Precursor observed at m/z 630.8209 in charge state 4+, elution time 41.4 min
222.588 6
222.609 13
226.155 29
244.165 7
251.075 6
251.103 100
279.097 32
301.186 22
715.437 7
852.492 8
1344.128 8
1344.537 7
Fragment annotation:
- 244.17: y2 +PK
- 301.19: y3 +G
- 715.44: y7
- 852.49: y8 +H
- 279.10: b2 +DY
- 226.16: y2-18
- 251.10: a2
Proposed peptides:
#1 DYIAM[+15.9949]PKPNMYQSLHTTVIGPK (confidence 0.30)
#2 DYIAMPKPNM[+15.9949]YQSLHTTVIGPK (confidence 0.30)
#3 something else (confidence 0.40)
Precursor neutral mass: 2519.254 Da

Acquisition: Sample from Bacillus subtilis subsp. subtilis str. 168. Sample conditions: strain: 168; material: affinity pull-down eluate; extract: SDS-PAGE gel band, in-gel trypsin digest. Proteolysis was carried out with trypsin. Fragmentation = HCD.